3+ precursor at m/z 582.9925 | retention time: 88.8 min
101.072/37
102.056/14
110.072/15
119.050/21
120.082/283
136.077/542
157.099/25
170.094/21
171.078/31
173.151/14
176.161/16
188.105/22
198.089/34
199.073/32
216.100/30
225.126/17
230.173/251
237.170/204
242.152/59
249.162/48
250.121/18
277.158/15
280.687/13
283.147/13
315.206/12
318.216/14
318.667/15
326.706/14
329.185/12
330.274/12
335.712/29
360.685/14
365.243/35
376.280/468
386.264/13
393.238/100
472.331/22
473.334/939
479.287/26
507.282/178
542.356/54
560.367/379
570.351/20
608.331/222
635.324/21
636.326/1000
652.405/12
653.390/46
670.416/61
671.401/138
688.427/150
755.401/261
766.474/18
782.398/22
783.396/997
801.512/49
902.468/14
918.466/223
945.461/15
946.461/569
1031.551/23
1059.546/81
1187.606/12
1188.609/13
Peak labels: 376.28 -> y1; 473.33 -> y2; 237.17 -> y2++; 560.37 -> y3; 280.69 -> y3++; 688.43 -> y4; 801.51 -> y5; 393.24 -> b1; 507.28 -> b2; 636.33 -> b3; 783.40 -> b4; 946.46 -> b5; 1059.55 -> b6; 1187.61 -> b7; 542.36 -> y3-H2O; 670.42 -> y4-H2O; 671.40 -> y4-NH3; 335.71 -> y4-H2O++; 365.24 -> a1; 479.29 -> a2; 608.33 -> a3; 755.40 -> a4; 918.47 -> a5; 1031.55 -> a6; 188.11 -> int QS-CO; 198.09 -> int QS-H2O; 216.10 -> int QS; 242.15 -> int LQ; 249.16 -> int YL-CO; 277.16 -> int YL; 329.19 -> int LQS; 101.07 -> immonium Q; 102.06 -> immonium E; 120.08 -> immonium F; 136.08 -> immonium Y; 230.17 -> intact tag; 1188.61 -> b7 13C
Proposed peptides:
1. [TMT6plex]-YNEFYLQSPK[TMT6plex], very strong, 99%
Calculated monoisotopic mass: 1745.9394 Da; Matched intensity: 94%; Bonds covered: 9 of 9; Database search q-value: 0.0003

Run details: The specimen is from Desulfitobacterium hafniense DCB-2. Recorded for this sample: strain: DCB-2; material: cells; extract: OFF-Gel peptide fraction; fraction: 05. Digestion protease: trypsin. Instrument: Orbitrap Fusion Lumos; fragmentation: HCD.